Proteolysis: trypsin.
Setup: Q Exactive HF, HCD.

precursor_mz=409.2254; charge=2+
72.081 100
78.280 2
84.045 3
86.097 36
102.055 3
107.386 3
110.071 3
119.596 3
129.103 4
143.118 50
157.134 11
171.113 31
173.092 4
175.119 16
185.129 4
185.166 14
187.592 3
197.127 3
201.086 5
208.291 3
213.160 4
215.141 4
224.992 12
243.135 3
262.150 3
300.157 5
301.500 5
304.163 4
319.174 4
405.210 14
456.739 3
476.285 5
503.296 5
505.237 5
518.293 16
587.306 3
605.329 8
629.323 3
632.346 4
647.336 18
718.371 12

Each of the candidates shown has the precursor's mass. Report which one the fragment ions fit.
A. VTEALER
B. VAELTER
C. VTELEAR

Result: B, VAELTER.

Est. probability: 99%
Ions assigned:
72.081: Imm-V
84.045: Imm-E-H2O
86.097: Imm-L/I
102.055: Imm-E
143.118: a2
171.113: b2
173.092: AE-CO internal
175.119: y1
197.127: LT-H2O internal
201.086: AE internal
215.141: LT internal
243.135: EL internal
300.157: b3
304.163: y2
405.210: y3
518.293: y4
629.323: y5-H2O
647.336: y5
718.371: y6